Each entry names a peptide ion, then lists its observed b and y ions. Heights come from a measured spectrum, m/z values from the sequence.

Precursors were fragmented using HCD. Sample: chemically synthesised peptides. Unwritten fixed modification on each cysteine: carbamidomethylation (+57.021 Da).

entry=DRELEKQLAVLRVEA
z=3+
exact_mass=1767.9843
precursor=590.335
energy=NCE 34
#Peak m/z	INTENSITY	ion
757.4567	999	y7
870.5407	649	y8
686.4196	609	y6
771.3995	599	b6
643.3046	549	b5
450.2327	430	b7 2+
587.3511	360	y5
506.7747	210	b8 2+
514.2620	170	b4
998.5993	100	y9
474.2671	80	y4
899.4581	80	b7
401.1779	60	b3
542.2933	60	b9 2+
272.1353	30	b2
386.2034	30	b6 2+
591.8275	30	b10 2+
726.4201	30	b12 2+
840.4756	30	b14 2+
563.8508	20	y10 2+

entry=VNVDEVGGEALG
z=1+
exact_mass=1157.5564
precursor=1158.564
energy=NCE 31
#Peak m/z	INTENSITY	ion
557.2566	999	b5
214.1186	699	b2
656.3250	490	b6
428.2140	480	b4
313.1870	330	b3
899.4105	240	b9
970.4476	200	b10
602.3144	120	y7
713.3464	120	b7
770.3679	120	b8
189.1234	30	y2

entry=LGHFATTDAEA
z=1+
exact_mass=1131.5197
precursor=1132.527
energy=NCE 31
#Peak m/z	INTENSITY	ion
308.1717	999	b3
526.2772	669	b5
455.2401	529	b4
843.3995	340	b8
914.4366	320	b9
1043.4792	270	b10
627.3250	260	b6
962.4214	200	y9
728.3726	120	b7
607.2570	80	y6

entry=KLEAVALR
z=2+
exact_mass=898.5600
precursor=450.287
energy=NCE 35
#Peak m/z	INTENSITY	ion
658.3882	999	y6
771.4723	799	y7
529.3456	380	y5
175.1190	260	y1
458.3085	100	y4
359.2401	80	y3
242.1863	70	b2
271.1708	50	b5 2+
288.2030	40	y2
371.2289	20	b3
612.3715	20	b6
541.3344	10	b5

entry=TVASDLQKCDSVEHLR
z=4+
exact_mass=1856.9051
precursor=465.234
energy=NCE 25
#Peak m/z	INTENSITY	ion
553.2703	999	y14 3+
201.1234	130	b2
529.5912	120	y13 3+
750.3672	90	y12 2+
793.8832	60	y13 2+
554.3045	50	y4
586.2931	50	y15 3+
425.2619	40	y3
572.2824	40	y9 2+
636.3117	40	y10 2+
692.8537	40	y11 2+
370.7061	30	y6 2+
462.2383	30	y11 3+
500.5806	30	y12 3+
508.2349	20	y8 2+
653.3729	20	y5
213.1346	10	y3 2+
288.2030	10	y2
359.1925	10	b4
740.4050	10	y6

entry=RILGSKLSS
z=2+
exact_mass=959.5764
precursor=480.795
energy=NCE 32
#Peak m/z	INTENSITY	ion
655.4250	999	b6
384.7581	649	b7 2+
527.3300	410	b5
193.0819	360	y2
428.2742	350	b8 2+
768.5090	260	b7
440.2980	90	b4
328.2161	70	b6 2+
383.2765	70	b3
106.0499	50	y1
270.1924	30	b2
306.1660	30	y3
434.2609	20	y4
804.4825	20	y8

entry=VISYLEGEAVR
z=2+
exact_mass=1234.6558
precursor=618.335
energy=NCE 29
#Peak m/z	INTENSITY	ion
1023.5106	999	y9
660.3311	310	y6
773.4152	300	y7
213.1598	250	b2
531.2885	220	y5
936.4785	170	y8
300.1918	80	b3
175.1190	40	y1
345.2245	40	y3
1136.5946	40	y10
463.2551	30	b4
474.2671	20	y4
274.1874	10	y2
387.2112	10	y7 2+

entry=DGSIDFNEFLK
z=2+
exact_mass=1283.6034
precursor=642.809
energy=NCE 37
#Peak m/z	INTENSITY	ion
912.4462	999	y7
260.0877	639	b3
173.0557	500	b2
797.4192	430	y6
407.2653	400	y3
147.1128	330	y1
260.1969	280	y2
650.3508	200	y5
536.3079	180	y4
1025.5303	160	y8
1169.5837	60	y10
1112.5623	50	y9
373.1718	40	b4
635.2672	40	b6
749.3101	40	b7

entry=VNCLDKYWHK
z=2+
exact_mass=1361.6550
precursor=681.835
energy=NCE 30
#Peak m/z	INTENSITY	ion
632.3006	999	y9 2+
1149.5510	629	y8
284.1717	569	y2
876.4363	549	y6
575.2791	529	y8 2+
147.1128	430	y1
214.1186	370	b2
1079.4979	360	b8
374.1493	350	b3
989.5203	340	y7
761.4093	280	y5
470.2510	240	y3
893.4186	150	b7
608.7820	140	b9 2+
1216.5568	130	b9
633.3143	90	y4
602.2603	80	b5

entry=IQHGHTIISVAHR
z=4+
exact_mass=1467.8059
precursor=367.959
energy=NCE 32
#Peak m/z	INTENSITY	ion
569.3154	999	y5
383.2150	729	y3
682.3995	480	y6
175.1190	470	y1
312.1779	310	y2
482.2834	270	y4
156.5926	100	y2 2+
337.6721	100	b6 2+
394.2141	90	b7 2+
674.3369	80	b6
192.1111	70	y3 2+
242.1499	70	b2
285.1613	50	y5 2+
795.4835	50	y7
341.7034	40	y6 2+
573.2892	40	b5
379.2088	30	b3
787.4210	30	b7
896.5312	30	y8
241.6453	20	y4 2+
287.1483	20	b5 2+
450.7561	20	b8 2+
436.2303	10	b4
494.2722	10	b9 2+

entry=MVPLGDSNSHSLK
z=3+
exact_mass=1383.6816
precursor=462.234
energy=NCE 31
#Peak m/z	INTENSITY	ion
944.4432	999	y9
577.7936	919	y11 2+
472.7253	559	y9 2+
529.2673	420	y10 2+
231.1162	370	b2
1057.5272	330	y10
772.3948	220	y7
147.1128	180	y1
386.7010	150	y7 2+
347.2289	140	y3
887.4218	140	y8
571.3198	120	y5
484.2878	90	y4
685.3628	70	y6
260.1969	60	y2
444.2145	60	y8 2+
286.1635	30	y5 2+
627.3279	30	y12 2+

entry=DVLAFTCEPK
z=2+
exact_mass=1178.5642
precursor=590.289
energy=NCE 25
#Peak m/z	INTENSITY	ion
781.3549	999	y6
852.3920	959	y7
215.1026	739	b2
328.1867	549	b3
965.4761	539	y8
634.2865	360	y5
483.2417	350	y8 2+
399.2238	270	b4
244.1656	120	y2
533.2388	100	y4
391.1811	90	y6 2+
546.2922	40	b5
373.2082	30	y3
647.3399	10	b6

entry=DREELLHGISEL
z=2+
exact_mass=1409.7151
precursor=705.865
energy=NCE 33
#Peak m/z	INTENSITY	ion
475.7382	999	b8 2+
447.2274	350	b7 2+
756.3887	320	b6
518.2820	240	y5
532.2802	190	b9 2+
640.3175	140	b11 2+
893.4476	140	b7
575.7962	130	b10 2+
643.3046	100	b5
655.3409	80	y6
348.1765	50	y3
530.2205	50	b4
950.4690	50	b8
648.3513	40	y11 2+
132.1019	30	y1
1063.5531	20	b9
261.1445	10	y2
272.1353	10	b2
401.1779	10	b3
768.4250	10	y7